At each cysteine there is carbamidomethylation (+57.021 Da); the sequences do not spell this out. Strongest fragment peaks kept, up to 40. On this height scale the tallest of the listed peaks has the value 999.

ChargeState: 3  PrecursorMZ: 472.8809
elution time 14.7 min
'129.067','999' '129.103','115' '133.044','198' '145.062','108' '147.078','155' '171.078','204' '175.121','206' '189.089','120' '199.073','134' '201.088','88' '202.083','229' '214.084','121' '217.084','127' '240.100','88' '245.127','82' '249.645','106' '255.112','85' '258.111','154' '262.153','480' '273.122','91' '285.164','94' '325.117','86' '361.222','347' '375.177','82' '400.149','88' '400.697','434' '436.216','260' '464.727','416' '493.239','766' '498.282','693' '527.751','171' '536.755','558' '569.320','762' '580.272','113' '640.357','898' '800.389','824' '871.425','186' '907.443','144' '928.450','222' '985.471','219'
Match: GAESSGGACAAHVSR (confidence 99%)
Modified residues: only the fixed ones | Cleavages seen: 13 of 14 | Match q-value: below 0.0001 | Protein: Protein purity of essence (LOC113494523, A0A7E5VK81) | Organism: Trichoplusia ni | Residues the ladder does not order: G1-A2
Peak assignments: 175.121 -> y1, 262.153 -> y2, 361.222 -> y3, 498.282 -> y4, 249.645 -> y4++, 569.320 -> y5, 285.164 -> y5++, 640.357 -> y6, 800.389 -> y7, 400.697 -> y7++, 871.425 -> y8, 436.216 -> y8++, 928.450 -> y9, 464.727 -> y9++, 985.471 -> y10, 493.239 -> y10++, 536.755 -> y11++, 580.272 -> y12++, 129.067 -> b2, 258.111 -> b3, 245.127 -> y2-NH3, 527.751 -> y11-H2O++, 240.100 -> b3-H2O, 145.062 -> int(SG), 189.089 -> int(ES-CO), 199.073 -> int(ES-H2O), 201.088 -> int(AE), 202.083 -> int(SGG), 217.084 -> int(ES), 273.122 -> int(SGGA), 133.044 -> Imm-C(cam)

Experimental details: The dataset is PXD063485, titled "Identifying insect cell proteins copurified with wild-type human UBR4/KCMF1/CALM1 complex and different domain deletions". This sample is of Trichoplusia ni origin. Sample details: strain: High Five cells; material: purified recombinant human UBR4/KCMF1/CALM1 complex with copurified insect proteins; extract: HisTrap affinity and size-exclusion purification. The peptides result from digestion with trypsin. Which instrument and fragmentation? Orbitrap Exploris 480 and HCD.